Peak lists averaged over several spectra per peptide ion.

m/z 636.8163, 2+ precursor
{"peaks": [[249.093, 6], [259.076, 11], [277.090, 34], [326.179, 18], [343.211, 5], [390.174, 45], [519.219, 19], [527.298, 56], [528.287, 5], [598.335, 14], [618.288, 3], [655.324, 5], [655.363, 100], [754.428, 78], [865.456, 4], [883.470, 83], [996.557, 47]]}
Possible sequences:
1. M[Oxidation]ELEVGAPSPAR (99%)
Mods: oxidation on M1
Chemical formula: C53H89N15O19S
Monoisotopic mass: 1271.6180 Da
Explained intensity: 98%
Order not fixed by the main ion series: M1-E2, P8-S9, P10-R12
Interpreted peaks: 343.211 = y3; 527.298 = y5; 598.335 = y6; 655.363 = y7; 754.428 = y8; 883.470 = y9; 996.557 = y10; 277.090 = b2; 390.174 = b3; 519.219 = b4; 618.288 = b5; 326.179 = y3-NH3; 865.456 = y9-H2O; 259.076 = b2-H2O; 249.093 = a2

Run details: Species sampled: Zea mays. Fragmented using CID.